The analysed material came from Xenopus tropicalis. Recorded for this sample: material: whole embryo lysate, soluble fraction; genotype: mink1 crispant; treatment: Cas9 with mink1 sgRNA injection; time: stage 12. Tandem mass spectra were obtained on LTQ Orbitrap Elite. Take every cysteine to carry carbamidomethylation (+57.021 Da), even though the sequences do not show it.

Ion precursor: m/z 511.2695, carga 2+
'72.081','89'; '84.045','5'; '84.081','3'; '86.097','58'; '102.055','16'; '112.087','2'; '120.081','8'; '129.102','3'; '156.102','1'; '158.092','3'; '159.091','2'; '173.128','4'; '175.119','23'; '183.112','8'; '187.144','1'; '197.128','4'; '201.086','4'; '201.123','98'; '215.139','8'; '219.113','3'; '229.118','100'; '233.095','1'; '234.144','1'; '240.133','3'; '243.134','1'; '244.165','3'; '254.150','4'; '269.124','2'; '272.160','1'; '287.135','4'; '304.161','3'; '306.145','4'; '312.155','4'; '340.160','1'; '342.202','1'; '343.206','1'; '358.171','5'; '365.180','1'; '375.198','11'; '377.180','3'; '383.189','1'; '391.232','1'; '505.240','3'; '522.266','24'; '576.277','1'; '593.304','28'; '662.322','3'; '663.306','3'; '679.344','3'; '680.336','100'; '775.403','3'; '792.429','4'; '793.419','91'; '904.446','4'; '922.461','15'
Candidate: VEISAFAQ[Deamidated]R
Confidence: firm, 99%
Modifications: deamidation on Q8; Molecular formula: C45H72N12O15; Share of listed intensity explained: 93%
Ions assigned: 72.081 is imm. V | 84.045 is imm. E-H2O | 86.097 is imm. L/I | 102.055 is imm. E | 112.087 is imm. R-NH3 | 120.081 is imm. F | 158.092 is y(1)-NH3 | 175.119 is y(1) | 201.086 is int(AQ[Deamidated]) | 201.123 is a(2) | 215.139 is int(EI-CO) | 219.113 is int(AF) | 229.118 is b(2) | 243.134 is int(EI) | 254.150 is int(ISA-H2O) | 272.160 is int(ISA) | 287.135 is y(2)-NH3 | 304.161 is y(2) | 306.145 is int(SAF) | 342.202 is b(3) | 358.171 is y(3)-NH3 | 375.198 is y(3) | 377.180 is int(SAFA) | 505.240 is y(4)-NH3 | 522.266 is y(4) | 576.277 is y(5)-NH3 | 593.304 is y(5) | 662.322 is y(6)-H2O | 663.306 is y(6)-NH3 | 680.336 is y(6) | 775.403 is y(7)-H2O | 793.419 is y(7) | 904.446 is y(8)-H2O | 922.461 is y(8)